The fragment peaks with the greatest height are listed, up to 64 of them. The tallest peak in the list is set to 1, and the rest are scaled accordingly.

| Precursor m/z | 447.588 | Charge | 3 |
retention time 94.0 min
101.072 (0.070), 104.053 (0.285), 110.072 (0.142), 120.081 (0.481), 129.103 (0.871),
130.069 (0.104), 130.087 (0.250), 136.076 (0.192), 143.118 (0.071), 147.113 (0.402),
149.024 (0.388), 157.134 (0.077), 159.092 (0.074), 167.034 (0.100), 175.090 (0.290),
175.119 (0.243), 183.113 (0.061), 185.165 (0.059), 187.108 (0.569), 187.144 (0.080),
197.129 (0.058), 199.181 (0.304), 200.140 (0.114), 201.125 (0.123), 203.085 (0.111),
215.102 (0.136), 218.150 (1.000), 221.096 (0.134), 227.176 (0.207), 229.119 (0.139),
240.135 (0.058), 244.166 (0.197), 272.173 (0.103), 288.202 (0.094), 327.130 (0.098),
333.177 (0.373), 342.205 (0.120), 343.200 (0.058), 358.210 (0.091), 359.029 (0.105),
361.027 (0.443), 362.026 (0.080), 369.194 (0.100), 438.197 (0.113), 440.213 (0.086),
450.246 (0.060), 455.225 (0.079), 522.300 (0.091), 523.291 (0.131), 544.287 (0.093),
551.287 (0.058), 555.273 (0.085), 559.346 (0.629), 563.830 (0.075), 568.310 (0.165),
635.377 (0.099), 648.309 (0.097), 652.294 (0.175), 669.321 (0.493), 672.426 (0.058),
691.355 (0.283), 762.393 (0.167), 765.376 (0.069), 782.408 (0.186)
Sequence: DVKPDNLLLDAK
Chance of being right: 0.99
PTMs: none
Chemical formula: C59H101N15O20
Calculated mass: 1339.7347 Da
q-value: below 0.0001
Organism: Mus musculus
Measured neutral mass: 1339.742 Da
Residues the ladder does not order: D1-V2, P4-D5
Fragment assignments:
ion	m/z
y2	218.150
y1-H2O	129.103
y5	559.346
a2	187.108
b6	669.321
y1	147.113
y3	333.177
y1-NH3	130.087
b7	782.408
b6-NH3	652.294
b2	215.102
y2-NH3	201.125
LLD internal	342.205
y2-H2O	200.140
PDN internal	327.130
PDNL internal	440.213
b5	555.273
KPDN internal	455.225
y10^2	563.830
b7-NH3	765.376
y6	672.426
b3	343.200

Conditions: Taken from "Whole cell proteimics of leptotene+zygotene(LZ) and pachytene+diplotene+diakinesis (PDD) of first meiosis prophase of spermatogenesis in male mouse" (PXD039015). Source organism: Mus musculus. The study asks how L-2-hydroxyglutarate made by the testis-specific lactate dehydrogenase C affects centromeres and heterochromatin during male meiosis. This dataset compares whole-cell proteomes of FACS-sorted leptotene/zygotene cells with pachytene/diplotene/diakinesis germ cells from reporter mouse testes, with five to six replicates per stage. Protease used: trypsin. Spectra were acquired by HCD fragmentation; the instrument was Q Exactive Plus.